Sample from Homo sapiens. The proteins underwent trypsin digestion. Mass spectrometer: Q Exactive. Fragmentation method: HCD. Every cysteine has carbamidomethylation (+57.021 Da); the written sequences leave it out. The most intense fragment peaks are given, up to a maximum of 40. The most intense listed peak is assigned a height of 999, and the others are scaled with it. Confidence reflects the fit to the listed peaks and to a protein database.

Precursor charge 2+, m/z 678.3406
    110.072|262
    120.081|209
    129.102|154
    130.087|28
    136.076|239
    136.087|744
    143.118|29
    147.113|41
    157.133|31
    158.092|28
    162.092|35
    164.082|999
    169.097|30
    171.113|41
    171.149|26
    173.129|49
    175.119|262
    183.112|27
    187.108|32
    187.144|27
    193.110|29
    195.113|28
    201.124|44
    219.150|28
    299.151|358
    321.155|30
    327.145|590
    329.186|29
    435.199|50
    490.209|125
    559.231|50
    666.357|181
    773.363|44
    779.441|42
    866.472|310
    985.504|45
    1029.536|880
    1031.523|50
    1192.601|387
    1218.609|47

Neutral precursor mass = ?
1354.667 Da, from (m/z − 1.00728) × 2.

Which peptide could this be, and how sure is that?
(+26.02)-HYYSITINYR
Est. probability: 0.90

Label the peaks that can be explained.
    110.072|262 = immonium H
    120.081|209 = n/a
    129.102|154 = n/a
    130.087|28 = n/a
    136.076|239 = immonium Y
    136.087|744 = a1
    143.118|29 = n/a
    147.113|41 = n/a
    157.133|31 = n/a
    158.092|28 = y1-NH3
    162.092|35 = n/a
    164.082|999 = b1
    169.097|30 = n/a
    171.113|41 = n/a
    171.149|26 = n/a
    173.129|49 = internal SI-CO
    175.119|262 = y1
    183.112|27 = internal SI-H2O
    187.108|32 = n/a
    187.144|27 = n/a
    193.110|29 = n/a
    195.113|28 = n/a
    201.124|44 = internal SI
    219.150|28 = n/a
    299.151|358 = a2
    321.155|30 = y2-NH3
    327.145|590 = b2
    329.186|29 = n/a
    435.199|50 = y3-NH3
    490.209|125 = b3
    559.231|50 = b4-H2O
    666.357|181 = y5
    773.363|44 = b6-H2O
    779.441|42 = y6
    866.472|310 = y7
    985.504|45 = n/a
    1029.536|880 = y8
    1031.523|50 = n/a
    1192.601|387 = y9
    1218.609|47 = n/a

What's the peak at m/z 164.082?
m/z 164.082 = b1; the first residue (H), charge 1+.